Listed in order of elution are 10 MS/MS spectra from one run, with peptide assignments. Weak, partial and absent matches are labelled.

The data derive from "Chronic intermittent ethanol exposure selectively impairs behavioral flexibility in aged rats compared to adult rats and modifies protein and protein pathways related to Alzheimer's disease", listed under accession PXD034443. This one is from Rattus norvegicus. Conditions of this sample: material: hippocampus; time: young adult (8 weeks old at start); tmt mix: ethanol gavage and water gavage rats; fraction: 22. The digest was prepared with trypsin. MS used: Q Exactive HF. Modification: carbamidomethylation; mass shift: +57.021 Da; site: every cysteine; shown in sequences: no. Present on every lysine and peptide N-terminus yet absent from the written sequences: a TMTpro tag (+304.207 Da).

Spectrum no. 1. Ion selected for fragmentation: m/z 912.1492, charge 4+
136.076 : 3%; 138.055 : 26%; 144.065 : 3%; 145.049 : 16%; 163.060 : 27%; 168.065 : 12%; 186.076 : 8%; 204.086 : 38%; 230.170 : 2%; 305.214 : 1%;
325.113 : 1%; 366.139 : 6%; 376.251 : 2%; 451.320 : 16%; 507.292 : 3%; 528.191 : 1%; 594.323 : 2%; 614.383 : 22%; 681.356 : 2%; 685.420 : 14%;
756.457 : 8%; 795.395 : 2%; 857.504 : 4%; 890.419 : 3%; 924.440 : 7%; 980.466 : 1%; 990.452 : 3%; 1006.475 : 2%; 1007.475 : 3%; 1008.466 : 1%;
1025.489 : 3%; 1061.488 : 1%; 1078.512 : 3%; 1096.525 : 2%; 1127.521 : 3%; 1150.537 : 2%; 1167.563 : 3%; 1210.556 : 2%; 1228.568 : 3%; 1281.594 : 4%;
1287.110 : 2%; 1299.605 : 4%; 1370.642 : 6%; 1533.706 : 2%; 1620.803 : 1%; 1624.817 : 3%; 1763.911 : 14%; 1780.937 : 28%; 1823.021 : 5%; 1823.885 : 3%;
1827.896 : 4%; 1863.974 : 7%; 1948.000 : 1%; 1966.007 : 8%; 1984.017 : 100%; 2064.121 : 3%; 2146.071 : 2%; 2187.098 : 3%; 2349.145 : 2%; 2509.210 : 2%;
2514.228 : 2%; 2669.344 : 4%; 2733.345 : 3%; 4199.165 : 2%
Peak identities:
451.320	y1 +K
614.383	y2 +Y
685.420	y3 +A
756.457	y4 +A
857.504	y5 +T
376.251	b1 +A
507.292	b2 +M
594.323	b3 +S
681.356	b4 +S
795.395	b5 +N
924.440	b6 +E
1025.489	b7 +T
1096.525	b8 +A
1167.563	b9 +A
1007.475	b7-H2O
1008.466	b7-NH3
1078.512	b8-H2O
1150.537	b9-NH3
138.055	HexNAc fragment
144.065	HexNAc fragment
168.065	HexNAc-2H2O
186.076	HexNAc-H2O
204.086	HexNAc
366.139	HexHexNAc
528.191	Hex2HexNAc
1780.937	Y0
1984.017	Y1
2187.098	Y2
2349.145	Y3
136.076	Imm-Y
305.214	cleaved tag
Leading candidate: AMSSN[+1864.6342]ETAAYK
Probability: 90%
Lower-ranked matches: n/a

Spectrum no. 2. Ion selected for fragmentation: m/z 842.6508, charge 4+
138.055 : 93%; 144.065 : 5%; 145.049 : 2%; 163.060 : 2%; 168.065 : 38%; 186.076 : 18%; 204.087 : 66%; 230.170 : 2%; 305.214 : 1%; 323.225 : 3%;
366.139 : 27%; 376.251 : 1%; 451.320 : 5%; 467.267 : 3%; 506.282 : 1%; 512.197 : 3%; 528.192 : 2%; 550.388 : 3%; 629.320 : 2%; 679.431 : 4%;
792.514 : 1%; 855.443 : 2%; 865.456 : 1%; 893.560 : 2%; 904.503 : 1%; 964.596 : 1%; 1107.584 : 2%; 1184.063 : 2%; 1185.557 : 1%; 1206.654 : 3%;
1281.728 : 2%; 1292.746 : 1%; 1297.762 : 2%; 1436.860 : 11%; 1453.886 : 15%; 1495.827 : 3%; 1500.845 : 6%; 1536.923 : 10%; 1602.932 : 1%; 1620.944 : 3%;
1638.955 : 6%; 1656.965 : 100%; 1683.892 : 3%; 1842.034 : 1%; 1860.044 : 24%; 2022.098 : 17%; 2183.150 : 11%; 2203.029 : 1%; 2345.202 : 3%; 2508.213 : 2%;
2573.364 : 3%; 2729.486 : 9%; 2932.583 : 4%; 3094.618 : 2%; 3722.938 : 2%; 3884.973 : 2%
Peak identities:
451.320	y1 +K
550.388	y2 +V
679.431	y3 +E
792.514	y4 +I
893.560	y5 +T
964.596	y6 +A
376.251	b1 +A
904.503	b6
138.055	HexNAc fragment
144.065	HexNAc fragment
168.065	HexNAc-2H2O
186.076	HexNAc-H2O
204.087	HexNAc
366.139	HexHexNAc
506.282	Y3^4
528.192	Hex2HexNAc
1453.886	Y0
1656.965	Y1
1860.044	Y2
2022.098	Y3
305.214	cleaved tag
Leading candidate: ANATIEVK plus an N-glycan near 1914 Da; its composition is open
Probability: 90%
Lower-ranked matches: n/a

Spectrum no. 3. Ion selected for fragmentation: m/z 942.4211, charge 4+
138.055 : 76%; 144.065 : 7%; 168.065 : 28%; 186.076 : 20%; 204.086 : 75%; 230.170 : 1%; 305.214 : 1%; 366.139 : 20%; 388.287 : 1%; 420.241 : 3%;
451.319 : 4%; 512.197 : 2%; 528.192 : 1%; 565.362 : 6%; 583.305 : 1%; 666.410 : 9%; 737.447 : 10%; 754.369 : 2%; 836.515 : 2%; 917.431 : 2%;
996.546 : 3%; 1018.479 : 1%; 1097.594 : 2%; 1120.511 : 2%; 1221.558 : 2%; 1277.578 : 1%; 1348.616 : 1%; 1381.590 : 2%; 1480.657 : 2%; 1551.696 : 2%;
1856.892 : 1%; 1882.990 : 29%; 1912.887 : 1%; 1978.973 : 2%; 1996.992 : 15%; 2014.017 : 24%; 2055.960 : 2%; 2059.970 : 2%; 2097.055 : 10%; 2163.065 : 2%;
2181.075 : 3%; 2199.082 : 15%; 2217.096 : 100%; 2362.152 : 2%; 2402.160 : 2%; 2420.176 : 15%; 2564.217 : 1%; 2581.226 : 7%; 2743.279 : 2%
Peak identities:
451.319	y1 +K
565.362	y2 +N
666.410	y3 +T
737.447	y4 +A
836.515	y5 +V
996.546	y6 +C
1097.594	y7 +T
420.241	b1 +D
583.305	b2 +Y
754.369	b4 +GN
917.431	b5 +Y
1018.479	b6 +T
1277.578	b8 +CV
1348.616	b9 +A
138.055	HexNAc fragment
144.065	HexNAc fragment
168.065	HexNAc-2H2O
186.076	HexNAc-H2O
204.086	HexNAc
366.139	HexHexNAc
512.197	HexHexNAcFuc
528.192	Hex2HexNAc
2014.017	Y0
2217.096	Y1
2420.176	Y2
305.214	cleaved tag
Leading candidate: DYGNYTCVATNK plus an N-glycan near 1753 Da; its composition is open
Probability: 90%
Lower-ranked matches: n/a

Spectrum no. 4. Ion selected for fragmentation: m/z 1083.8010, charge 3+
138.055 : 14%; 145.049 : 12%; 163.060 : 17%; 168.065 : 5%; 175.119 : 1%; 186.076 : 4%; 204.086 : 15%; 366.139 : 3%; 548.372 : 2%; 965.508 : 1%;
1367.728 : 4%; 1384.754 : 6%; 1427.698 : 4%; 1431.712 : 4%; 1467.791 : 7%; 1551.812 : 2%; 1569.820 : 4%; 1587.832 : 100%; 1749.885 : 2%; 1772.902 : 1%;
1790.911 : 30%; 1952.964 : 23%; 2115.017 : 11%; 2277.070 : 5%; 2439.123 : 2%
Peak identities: no ion series assigned
Leading candidate: none found

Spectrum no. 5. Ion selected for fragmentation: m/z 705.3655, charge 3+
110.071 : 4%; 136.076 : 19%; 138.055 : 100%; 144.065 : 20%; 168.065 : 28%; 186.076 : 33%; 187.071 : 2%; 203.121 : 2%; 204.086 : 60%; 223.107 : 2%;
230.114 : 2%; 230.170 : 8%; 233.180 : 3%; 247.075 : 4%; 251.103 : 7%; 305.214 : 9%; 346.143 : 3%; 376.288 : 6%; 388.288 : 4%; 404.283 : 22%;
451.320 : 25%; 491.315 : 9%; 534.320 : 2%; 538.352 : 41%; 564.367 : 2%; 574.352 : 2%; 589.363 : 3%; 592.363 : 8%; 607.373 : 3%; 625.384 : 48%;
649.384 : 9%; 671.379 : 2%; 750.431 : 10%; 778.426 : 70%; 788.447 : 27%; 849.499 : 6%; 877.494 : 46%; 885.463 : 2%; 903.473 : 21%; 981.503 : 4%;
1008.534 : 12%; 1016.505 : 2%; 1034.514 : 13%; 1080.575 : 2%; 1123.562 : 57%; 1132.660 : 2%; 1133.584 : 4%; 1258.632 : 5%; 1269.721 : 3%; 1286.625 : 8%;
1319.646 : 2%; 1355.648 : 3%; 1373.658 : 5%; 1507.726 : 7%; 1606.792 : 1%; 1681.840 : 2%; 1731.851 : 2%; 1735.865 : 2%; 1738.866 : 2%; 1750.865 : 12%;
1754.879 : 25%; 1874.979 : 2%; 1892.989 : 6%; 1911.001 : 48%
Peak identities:
451.320	y1 +K
538.352	y2 +S
625.384	y3 +S
788.447	y4 +Y
903.473	y5 +D
1034.514	y6 +M
1133.584	y7 +V
1319.646	y9 +GE
1507.726	y11 +ST
404.283	b1 +V
491.315	b2 +S
592.363	b3 +T
649.384	b4 +G
778.426	b5 +E
877.494	b6 +V
1008.534	b7 +M
1123.562	b8 +D
1286.625	b9 +Y
1373.658	b10 +S
607.373	y3-H2O
885.463	y5-H2O
1016.505	y6-H2O
574.352	b3-H2O
1355.648	b10-H2O
376.288	a1
564.367	a3
750.431	a5
849.499	a6
1258.632	a9
138.055	HexNAc fragment
144.065	HexNAc fragment
168.065	HexNAc-2H2O
186.076	HexNAc-H2O
204.086	HexNAc
1911.001	Y0
187.071	GE internal
223.107	YS-CO internal
247.075	MD internal
251.103	YS internal
346.143	VMD internal
136.076	Imm-Y
305.214	cleaved tag
Leading candidate: VSTGEVMDYSSK and O-linked sugar of composition HexNAc1 (+203.079 Da), position not fixed by the fragments
Probability: 90%
Lower-ranked matches: n/a

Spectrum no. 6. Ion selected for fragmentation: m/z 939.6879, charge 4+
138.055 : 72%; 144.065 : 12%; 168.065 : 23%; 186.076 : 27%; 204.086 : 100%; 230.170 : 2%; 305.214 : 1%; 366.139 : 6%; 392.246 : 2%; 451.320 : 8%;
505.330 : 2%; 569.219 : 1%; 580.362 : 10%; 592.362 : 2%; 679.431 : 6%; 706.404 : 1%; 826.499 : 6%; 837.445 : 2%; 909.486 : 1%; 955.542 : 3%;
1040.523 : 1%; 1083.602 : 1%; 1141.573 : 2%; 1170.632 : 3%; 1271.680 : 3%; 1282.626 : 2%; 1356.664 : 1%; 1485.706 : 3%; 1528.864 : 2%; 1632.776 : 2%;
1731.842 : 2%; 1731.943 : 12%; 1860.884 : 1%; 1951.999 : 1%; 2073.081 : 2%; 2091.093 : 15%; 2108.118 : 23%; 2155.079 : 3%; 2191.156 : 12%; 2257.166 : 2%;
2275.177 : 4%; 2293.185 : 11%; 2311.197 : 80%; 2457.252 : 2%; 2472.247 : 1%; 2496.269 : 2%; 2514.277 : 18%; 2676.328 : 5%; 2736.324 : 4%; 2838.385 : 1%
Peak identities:
451.320	y1 +K
580.362	y2 +E
679.431	y3 +V
826.499	y4 +F
955.542	y5 +E
1083.602	y6 +Q
1170.632	y7 +S
1271.680	y8 +T
392.246	b1 +S
505.330	b2 +I
592.362	b3 +S
706.404	b4 +N
837.445	b5 +M
1282.626	b9
138.055	HexNAc fragment
144.065	HexNAc fragment
168.065	HexNAc-2H2O
186.076	HexNAc-H2O
204.086	HexNAc
366.139	HexHexNAc
2108.118	Y0
2311.197	Y1
2457.252	Y1+Fuc
2514.277	Y2
2676.328	Y3
2838.385	Y4
305.214	cleaved tag
Leading candidate: SISN[+1647.6132]MTSQEFVEK
Probability: 90%
Lower-ranked matches: n/a

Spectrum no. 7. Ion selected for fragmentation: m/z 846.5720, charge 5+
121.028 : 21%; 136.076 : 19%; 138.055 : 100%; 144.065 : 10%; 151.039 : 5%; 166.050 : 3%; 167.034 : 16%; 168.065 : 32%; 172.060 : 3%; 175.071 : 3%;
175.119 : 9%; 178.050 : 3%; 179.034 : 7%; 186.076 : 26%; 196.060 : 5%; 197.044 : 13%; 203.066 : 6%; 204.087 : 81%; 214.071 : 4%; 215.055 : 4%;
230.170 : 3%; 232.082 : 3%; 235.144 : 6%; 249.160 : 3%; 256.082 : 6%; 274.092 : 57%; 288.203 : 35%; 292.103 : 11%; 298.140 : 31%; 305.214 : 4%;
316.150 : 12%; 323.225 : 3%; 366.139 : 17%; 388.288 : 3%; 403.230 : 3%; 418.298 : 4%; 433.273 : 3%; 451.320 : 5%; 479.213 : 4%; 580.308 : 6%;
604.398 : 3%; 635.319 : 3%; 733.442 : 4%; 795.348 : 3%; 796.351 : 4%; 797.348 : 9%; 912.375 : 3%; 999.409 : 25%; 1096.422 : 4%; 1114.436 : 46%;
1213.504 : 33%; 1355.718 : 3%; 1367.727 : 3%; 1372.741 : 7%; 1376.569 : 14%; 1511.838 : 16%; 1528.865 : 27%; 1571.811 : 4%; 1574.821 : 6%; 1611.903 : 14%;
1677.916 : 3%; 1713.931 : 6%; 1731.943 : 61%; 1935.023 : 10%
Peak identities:
451.320	y1 +K
418.298	b1 +L
604.398	b3 +SV
733.442	b4 +E
138.055	HexNAc fragment
144.065	HexNAc fragment
168.065	HexNAc-2H2O
186.076	HexNAc-H2O
204.087	HexNAc
274.092	NeuAc-H2O
292.103	NeuAc
366.139	HexHexNAc
1528.865	Y0
1731.943	Y1
1935.023	Y2
298.140	SVE-H2O internal
316.150	SVE internal
305.214	cleaved tag
Leading candidate: LSVECAN[+2698.9472]K selected as M+1
Probability: 90%
Lower-ranked matches: n/a

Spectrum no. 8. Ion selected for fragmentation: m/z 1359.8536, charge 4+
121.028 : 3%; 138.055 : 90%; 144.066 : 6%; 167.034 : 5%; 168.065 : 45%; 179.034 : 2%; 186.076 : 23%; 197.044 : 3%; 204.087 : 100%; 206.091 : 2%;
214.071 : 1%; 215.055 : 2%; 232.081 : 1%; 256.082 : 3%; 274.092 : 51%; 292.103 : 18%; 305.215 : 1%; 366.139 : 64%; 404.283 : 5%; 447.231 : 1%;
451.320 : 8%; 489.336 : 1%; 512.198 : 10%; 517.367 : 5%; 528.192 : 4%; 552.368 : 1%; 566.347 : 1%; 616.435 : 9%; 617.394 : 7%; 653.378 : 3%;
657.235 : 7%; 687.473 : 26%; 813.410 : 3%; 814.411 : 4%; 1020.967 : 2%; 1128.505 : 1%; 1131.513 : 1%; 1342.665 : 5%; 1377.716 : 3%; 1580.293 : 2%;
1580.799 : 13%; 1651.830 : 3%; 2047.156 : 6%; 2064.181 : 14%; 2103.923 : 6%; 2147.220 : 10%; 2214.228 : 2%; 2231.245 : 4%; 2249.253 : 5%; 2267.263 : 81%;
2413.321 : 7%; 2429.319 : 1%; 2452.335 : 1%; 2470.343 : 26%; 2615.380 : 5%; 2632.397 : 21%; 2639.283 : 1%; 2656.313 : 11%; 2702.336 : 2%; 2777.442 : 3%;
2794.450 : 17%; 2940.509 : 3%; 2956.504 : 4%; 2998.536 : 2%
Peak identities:
451.320	y1 +K
552.368	y2 +T
1377.716	y10
404.283	b1 +V
517.367	b2 +L
616.435	b3 +V
687.473	b4 +A
138.055	HexNAc fragment
144.066	HexNAc fragment
168.065	HexNAc-2H2O
186.076	HexNAc-H2O
204.087	HexNAc
274.092	NeuAc-H2O
292.103	NeuAc
366.139	HexHexNAc
512.198	HexHexNAcFuc
528.192	Hex2HexNAc
657.235	HexHexNAcNeuAc
2064.181	Y0
2267.263	Y1
2413.321	Y1+Fuc
2470.343	Y2
2632.397	Y3
2794.450	Y4
2956.504	Y5
305.215	cleaved tag
Leading candidate: VLVAPPSEEAN[+3372.1902]TTK
Probability: 90%
Lower-ranked matches: n/a

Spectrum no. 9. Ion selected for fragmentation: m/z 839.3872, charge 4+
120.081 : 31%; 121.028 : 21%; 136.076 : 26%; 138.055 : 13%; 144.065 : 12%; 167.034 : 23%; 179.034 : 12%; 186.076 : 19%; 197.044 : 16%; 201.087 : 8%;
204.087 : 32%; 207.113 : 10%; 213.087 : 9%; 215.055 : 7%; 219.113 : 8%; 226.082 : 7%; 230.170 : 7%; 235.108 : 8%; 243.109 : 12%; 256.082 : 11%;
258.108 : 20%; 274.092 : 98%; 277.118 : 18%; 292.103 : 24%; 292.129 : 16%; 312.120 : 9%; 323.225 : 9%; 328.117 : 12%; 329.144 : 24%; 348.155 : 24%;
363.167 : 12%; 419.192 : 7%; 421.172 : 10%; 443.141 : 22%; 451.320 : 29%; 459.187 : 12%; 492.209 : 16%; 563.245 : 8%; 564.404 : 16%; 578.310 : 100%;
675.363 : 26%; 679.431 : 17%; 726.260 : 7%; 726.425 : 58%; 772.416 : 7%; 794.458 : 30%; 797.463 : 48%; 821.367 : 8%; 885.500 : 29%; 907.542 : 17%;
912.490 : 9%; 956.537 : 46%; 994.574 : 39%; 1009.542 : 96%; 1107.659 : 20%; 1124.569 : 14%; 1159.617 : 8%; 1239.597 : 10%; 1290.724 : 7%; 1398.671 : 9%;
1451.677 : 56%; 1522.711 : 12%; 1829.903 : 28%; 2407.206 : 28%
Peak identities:
726.425	y7
797.463	y8 +A
912.490	y9 +D
1009.542	y10 +P
1124.569	y11 +D
1239.597	y12 +D
1451.677	y14 +PD
1522.711	y15 +A
1829.903	y18 +PPL
578.310	b3 +ASD
675.363	b4 +P
772.416	b5 +P
885.500	b6 +L
956.537	b7 +A
1398.671	b11
138.055	HexNAc fragment
144.065	HexNAc fragment
186.076	HexNAc-H2O
204.087	HexNAc
274.092	NeuAc-H2O
292.103	NeuAc
2407.206	Y0
213.087	DP internal
443.141	PDDD internal
Leading candidate: AS[+947.3230]DPPLAPDDDPDAPAAQLAR
Probability: 90%
Lower-ranked matches: n/a

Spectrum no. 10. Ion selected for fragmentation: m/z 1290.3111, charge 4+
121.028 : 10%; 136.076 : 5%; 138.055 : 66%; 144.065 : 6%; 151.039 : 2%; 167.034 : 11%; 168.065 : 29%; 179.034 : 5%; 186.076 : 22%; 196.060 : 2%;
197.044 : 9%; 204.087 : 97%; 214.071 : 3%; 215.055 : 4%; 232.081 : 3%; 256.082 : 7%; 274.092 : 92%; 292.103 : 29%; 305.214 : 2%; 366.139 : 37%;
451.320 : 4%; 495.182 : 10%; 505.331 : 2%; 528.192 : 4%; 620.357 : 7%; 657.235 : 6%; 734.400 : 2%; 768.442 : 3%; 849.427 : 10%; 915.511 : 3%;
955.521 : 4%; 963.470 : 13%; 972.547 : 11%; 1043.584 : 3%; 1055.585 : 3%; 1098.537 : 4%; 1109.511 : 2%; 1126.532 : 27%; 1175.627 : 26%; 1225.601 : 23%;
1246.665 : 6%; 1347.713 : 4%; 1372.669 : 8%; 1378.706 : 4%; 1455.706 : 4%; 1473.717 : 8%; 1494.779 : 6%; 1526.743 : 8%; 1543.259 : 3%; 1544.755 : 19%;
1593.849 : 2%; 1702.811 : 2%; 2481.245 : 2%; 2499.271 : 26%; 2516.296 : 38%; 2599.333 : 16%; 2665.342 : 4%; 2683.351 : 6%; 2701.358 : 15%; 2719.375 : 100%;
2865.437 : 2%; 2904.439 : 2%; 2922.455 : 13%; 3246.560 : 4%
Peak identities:
451.320	y1 +K
972.547	y5
1043.584	y6 +A
505.331	b2 +SL
620.357	b3 +D
734.400	b4 +N
849.427	b5 +D
963.470	b6 +N
1126.532	b7 +Y
1225.601	b8 +V
1372.669	b9 +F
1473.717	b10 +T
1544.755	b11 +A
955.521	y5-NH3
1109.511	b7-NH3
1455.706	b10-H2O
1526.743	b11-H2O
1098.537	a7
138.055	HexNAc fragment
144.065	HexNAc fragment
168.065	HexNAc-2H2O
186.076	HexNAc-H2O
204.087	HexNAc
274.092	NeuAc-H2O
292.103	NeuAc
366.139	HexHexNAc
528.192	Hex2HexNAc
657.235	HexHexNAcNeuAc
2516.296	Y0
2719.375	Y1
2865.437	Y1+Fuc
2922.455	Y2
3246.560	Y4
136.076	Imm-Y
305.214	cleaved tag
Leading candidate: SLDNDNYVFTAPYFN[+2641.9258]K
Probability: 90%
Lower-ranked matches: n/a